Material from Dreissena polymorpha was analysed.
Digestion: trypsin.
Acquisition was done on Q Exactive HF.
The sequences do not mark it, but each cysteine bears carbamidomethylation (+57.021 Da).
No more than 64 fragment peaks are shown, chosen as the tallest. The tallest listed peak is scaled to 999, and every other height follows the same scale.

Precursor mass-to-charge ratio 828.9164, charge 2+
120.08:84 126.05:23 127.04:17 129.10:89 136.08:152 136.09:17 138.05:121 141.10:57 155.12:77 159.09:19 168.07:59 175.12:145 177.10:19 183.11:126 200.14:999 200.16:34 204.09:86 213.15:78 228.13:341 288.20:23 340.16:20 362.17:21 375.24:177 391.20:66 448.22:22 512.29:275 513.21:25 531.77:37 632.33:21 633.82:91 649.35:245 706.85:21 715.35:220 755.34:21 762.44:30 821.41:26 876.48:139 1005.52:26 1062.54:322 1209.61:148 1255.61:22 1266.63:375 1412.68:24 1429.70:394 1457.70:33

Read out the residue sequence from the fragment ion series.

The 2+ precursor ion, m/z 828.9164, has neutral mass 1655.818 Da.

y ions in order from the C-terminus, measured from water plus a proton (19.018):
y1 175.12: +156.10 = R
y2 288.20: +113.08 = L/I
y3 375.24: +87.04 = S
y4 512.29: +137.05 = H
y5 649.35: +137.06 = H
y6 762.44: +113.09 = L/I
y7 876.48: +114.04 = N
y8 1005.52: +129.04 = E
y9 1062.54: +57.02 = G
y10 1209.61: +147.07 = F
y11 1266.63: +57.02 = G
y12 1429.70: +163.07 = Y
Delta (MH+ - last y): 227.13 = a mass that would fit A + R, or L/I + N, or Q + V

b series | from N-terminus | start H+ (1.007):
b2 228.13: +227.12 = a mass that would fit A + R, or L/I + N, or Q + V
b3 391.20: +163.07 = Y
b4 448.22: +57.02 = G

Combined: (227.12 Da)YGFGENLHHSLR. These steps give only the mass of each gap. L is written for L/I.

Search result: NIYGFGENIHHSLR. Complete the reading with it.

Gap 227.12 -> NI (227.127)
Total: 1655.817 Da calculated, 1655.818 Da from the precursor.

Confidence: confident
Labelled peaks: 175.12 = y1, 288.20 = y2, 375.24 = y3, 512.29 = y4, 649.35 = y5, 762.44 = y6, 876.48 = y7, 1005.52 = y8, 1062.54 = y9, 531.77 = y9 2+, 1209.61 = y10, 1266.63 = y11, 633.82 = y11 2+, 1429.70 = y12, 715.35 = y12 2+, 228.13 = b2, 391.20 = b3, 448.22 = b4, 632.33 = y5-NH3, 1412.68 = y12-NH3, 200.14 = a2, 120.08 = F immonium, 136.08 = Y immonium